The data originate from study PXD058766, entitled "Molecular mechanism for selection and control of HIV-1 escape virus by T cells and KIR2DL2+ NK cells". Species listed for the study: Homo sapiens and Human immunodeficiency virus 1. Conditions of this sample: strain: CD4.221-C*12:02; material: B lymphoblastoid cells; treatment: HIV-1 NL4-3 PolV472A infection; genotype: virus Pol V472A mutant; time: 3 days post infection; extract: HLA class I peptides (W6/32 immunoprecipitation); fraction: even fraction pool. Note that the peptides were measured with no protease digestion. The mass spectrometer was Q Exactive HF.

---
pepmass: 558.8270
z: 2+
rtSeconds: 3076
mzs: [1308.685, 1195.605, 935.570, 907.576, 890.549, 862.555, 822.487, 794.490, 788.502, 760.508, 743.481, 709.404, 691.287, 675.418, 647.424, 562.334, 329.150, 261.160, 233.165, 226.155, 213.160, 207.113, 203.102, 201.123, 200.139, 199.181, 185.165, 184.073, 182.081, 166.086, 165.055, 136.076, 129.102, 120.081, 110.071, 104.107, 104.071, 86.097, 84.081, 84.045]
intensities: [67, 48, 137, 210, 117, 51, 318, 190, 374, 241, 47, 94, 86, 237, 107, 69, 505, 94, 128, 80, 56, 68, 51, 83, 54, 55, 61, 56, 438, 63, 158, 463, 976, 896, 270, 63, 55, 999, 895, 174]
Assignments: 84.081 -> immonium K-17 | 86.097 -> immonium L/I | 120.081 -> immonium F | 136.076 -> immonium Y | 182.081 -> y1 | 200.139 -> b2 | 233.165 -> int. LF-28 | 261.160 -> int. LF | 329.150 -> y2 | 562.334 -> b5 | 647.424 -> a6 | 675.418 -> b6 | 760.508 -> a7 | 788.502 -> b7 | 907.576 -> a8 | 935.570 -> b8
Sequences that fit:
1. KAKAYILFY (0.99)
PTMs: none
Molecular formula: C57H85N11O12
Monoisotopic mass: 1115.6379 Da
Error: +1.4 ppm
From protein: Ubiquitin carboxyl-terminal hydrolase 3 (USP3, Q9Y6I4)
Organism: Homo sapiens
Neutral mass: 1115.639 Da
Order not fixed by the main ion series: K1-A2, K3-Y5